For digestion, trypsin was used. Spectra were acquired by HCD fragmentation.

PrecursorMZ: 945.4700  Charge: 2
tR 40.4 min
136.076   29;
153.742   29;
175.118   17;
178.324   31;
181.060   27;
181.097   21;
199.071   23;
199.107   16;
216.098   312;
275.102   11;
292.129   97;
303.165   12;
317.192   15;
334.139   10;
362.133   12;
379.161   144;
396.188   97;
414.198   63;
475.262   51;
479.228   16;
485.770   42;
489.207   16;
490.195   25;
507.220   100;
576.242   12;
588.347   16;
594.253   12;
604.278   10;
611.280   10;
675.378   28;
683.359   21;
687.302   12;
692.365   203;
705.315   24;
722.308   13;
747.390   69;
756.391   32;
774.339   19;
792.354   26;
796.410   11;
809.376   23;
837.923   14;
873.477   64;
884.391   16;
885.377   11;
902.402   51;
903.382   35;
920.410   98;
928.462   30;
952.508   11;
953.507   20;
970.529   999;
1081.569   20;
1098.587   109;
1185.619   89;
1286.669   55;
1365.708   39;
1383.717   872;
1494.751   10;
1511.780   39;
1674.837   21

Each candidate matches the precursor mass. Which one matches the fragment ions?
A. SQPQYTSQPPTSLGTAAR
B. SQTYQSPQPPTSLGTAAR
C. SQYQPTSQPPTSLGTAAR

C (SQYQPTSQPPTSLGTAAR). b and y ions matched: 18 for A, 14 for B and 24 for C.

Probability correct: 0.99
Peak assignments: 970.529 y10, 1383.717 y14, 216.098 b2, 692.365 y14++, 379.161 b3, 1098.587 y11, 507.220 b4, 920.410 b8, 292.129 QY internal, 1185.619 y12, 747.390 y15-H2O++, 873.477 y9, 414.198 QPTS internal, 1286.669 y13, 475.262 y5, 902.402 b8-H2O, 485.770 y10++, 1365.708 y14-H2O, 1511.780 y15, 903.382 b8-NH3, 756.391 y15++, 136.076 immonium Y, 675.378 y7, 792.354 b7, 490.195 b4-NH3, 705.315 b6, 199.071 b2-NH3, 181.097 PT-H2O internal, 1674.837 y16, 683.359 y14-H2O++, 953.507 y10-NH3, 1081.569 y11-NH3, 774.339 b7-H2O, 175.118 y1, 199.107 PT internal, 588.347 y6, 489.207 b4-H2O, 317.192 y3, 837.923 y16++, 362.133 b3-NH3, 687.302 b6-H2O, 1494.751 y15-NH3, 604.278 b5